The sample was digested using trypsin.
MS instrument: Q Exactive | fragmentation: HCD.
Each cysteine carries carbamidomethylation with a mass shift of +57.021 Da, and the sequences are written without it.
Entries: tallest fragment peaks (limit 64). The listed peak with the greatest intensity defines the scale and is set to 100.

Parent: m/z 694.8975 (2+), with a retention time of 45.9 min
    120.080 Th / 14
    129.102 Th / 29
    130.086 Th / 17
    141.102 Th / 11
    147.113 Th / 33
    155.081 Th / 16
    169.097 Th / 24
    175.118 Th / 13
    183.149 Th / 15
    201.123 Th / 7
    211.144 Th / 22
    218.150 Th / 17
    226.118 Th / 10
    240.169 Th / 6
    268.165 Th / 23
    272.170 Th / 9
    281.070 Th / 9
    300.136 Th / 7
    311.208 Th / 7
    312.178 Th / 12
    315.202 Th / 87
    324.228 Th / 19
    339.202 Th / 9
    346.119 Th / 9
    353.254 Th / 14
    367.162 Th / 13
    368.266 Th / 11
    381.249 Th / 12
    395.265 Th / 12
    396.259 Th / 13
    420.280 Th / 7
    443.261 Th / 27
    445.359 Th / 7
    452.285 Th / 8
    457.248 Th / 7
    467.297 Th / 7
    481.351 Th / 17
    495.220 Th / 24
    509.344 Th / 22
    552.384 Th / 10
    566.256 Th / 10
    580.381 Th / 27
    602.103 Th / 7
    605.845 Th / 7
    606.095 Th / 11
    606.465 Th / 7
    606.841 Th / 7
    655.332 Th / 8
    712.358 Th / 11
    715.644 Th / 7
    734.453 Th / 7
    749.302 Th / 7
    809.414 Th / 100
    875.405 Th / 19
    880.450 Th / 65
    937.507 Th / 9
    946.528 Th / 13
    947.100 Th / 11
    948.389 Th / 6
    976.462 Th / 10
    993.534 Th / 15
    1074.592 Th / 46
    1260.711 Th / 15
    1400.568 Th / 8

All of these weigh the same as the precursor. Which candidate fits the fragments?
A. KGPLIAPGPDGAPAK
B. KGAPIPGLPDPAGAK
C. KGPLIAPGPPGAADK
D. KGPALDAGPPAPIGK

The peptide is KGPLIAPGPDGAPAK (A).

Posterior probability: 0.99
Matched peaks: 147.113 [y1]; 218.150 [y2]; 315.202 [y3]; 443.261 [y5]; 712.358 [y8]; 809.414 [y9]; 880.450 [y10]; 993.534 [y11]; 396.259 [b4]; 509.344 [b5]; 580.381 [b6]; 734.453 [b8]; 946.528 [b10]; 1074.592 [b12]; 129.102 [y1-H2O]; 130.086 [y1-NH3]; 201.123 [y2-NH3]; 169.097 [b2-NH3]; 368.266 [a4]; 481.351 [a5]; 552.384 [a6]; 155.081 [internal GP]; 183.149 [internal PL-CO]; 211.144 [internal PL]; 226.118 [internal APG]; 268.165 [internal GPL]; 324.228 [internal PLI]; 339.202 [internal IAPG]; 367.162 [internal PGPD]; 381.249 [internal GPLI]; 395.265 [internal PLIA]; 495.220 [internal PGPDGA]